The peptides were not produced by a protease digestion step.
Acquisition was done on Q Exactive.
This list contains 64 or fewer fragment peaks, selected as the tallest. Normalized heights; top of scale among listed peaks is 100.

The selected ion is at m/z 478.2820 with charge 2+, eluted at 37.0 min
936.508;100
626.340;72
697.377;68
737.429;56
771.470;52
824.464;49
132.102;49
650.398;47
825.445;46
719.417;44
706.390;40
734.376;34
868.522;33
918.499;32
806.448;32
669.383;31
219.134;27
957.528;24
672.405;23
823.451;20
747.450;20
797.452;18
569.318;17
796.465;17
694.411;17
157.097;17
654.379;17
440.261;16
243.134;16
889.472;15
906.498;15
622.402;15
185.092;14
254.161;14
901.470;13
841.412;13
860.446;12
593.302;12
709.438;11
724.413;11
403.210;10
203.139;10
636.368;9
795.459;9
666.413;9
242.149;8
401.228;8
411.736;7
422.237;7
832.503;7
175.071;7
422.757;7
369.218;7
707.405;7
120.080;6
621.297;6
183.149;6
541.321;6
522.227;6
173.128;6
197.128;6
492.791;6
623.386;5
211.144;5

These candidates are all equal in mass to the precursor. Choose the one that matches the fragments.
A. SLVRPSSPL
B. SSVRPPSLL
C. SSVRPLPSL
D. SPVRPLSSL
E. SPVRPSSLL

D (SPVRPLSSL).

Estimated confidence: 99%
Interpreted peaks:
132.102 y1
219.134 y2
672.405 y6
771.470 y7
868.522 y8
185.092 b2
440.261 b4
650.398 b6
737.429 b7
369.218 b7++
824.464 b8
719.417 b7-H2O
806.448 b8-H2O
157.097 a2
622.402 a6
709.438 a7
796.465 a8